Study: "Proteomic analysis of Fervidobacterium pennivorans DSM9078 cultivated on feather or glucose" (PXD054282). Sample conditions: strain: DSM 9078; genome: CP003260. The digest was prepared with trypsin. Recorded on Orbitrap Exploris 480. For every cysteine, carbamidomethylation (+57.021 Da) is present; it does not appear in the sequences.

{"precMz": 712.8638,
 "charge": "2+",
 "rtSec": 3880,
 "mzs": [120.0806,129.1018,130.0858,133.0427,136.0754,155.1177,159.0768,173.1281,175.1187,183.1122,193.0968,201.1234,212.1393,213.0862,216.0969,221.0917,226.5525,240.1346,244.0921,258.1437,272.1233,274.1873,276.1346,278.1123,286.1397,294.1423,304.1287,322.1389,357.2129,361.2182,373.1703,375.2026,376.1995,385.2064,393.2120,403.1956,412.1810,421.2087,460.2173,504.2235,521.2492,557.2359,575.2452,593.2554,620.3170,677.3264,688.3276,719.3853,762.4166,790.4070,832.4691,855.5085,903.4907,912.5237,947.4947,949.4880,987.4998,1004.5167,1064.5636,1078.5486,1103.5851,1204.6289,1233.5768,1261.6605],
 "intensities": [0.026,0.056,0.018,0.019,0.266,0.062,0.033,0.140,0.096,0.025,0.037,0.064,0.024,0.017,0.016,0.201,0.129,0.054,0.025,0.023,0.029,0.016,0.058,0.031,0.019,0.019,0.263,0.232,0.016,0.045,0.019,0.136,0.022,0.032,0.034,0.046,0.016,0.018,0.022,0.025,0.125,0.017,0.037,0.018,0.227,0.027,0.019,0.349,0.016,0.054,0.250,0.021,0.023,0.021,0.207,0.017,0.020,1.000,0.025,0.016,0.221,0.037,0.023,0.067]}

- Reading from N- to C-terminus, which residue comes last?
  Arginine [R].

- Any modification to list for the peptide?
  No, nothing to report.

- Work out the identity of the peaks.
  1004.5167 -> y9; 719.3853 -> y6; 136.0754 -> Imm-Y; 304.1287 -> b3-18; 832.4691 -> y7; 322.1389 -> b3; 620.3170 -> y5; 1103.5851 -> y10; 947.4947 -> y8; 221.0917 -> b2; 173.1281 -> int(TV-28); 521.2492 -> y4; 175.1187 -> y1; 1261.6605 -> y12; 201.1234 -> int(TV); 240.1346 -> int(GTV-18); 403.1956 -> b4-18; 361.2182 -> y3; 1204.6289 -> y11; 193.0968 -> a2; 575.2452 -> b6-18; 393.2120 -> a4; 159.0768 -> int(GT); 385.2064 -> int(VGDI); 272.1233 -> int(VGD); 504.2235 -> y4-17; 183.1122 -> int(TV-18); 258.1437 -> int(GTV); 460.2173 -> b5-18; 987.4998 -> y9-17; 688.3276 -> b7-18; 294.1423 -> a3; 373.1703 -> int(TVGD); 286.1397 -> int(GDI); 133.0427 -> Imm-C(cam); 593.2554 -> b6; 421.2087 -> b4; 274.1873 -> y2

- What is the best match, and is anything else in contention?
  YGTVGDIVVCSVR, 0.99

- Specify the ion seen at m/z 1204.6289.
  Ion: y11. m/z: 1204.6289. Corresponds to the last 11 residues (TVGDIVVCSVR), charge 1+.

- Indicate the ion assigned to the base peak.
  m/z 1004.5167 is identified as y9, representing the last 9 residues (GDIVVCSVR), charge 1+.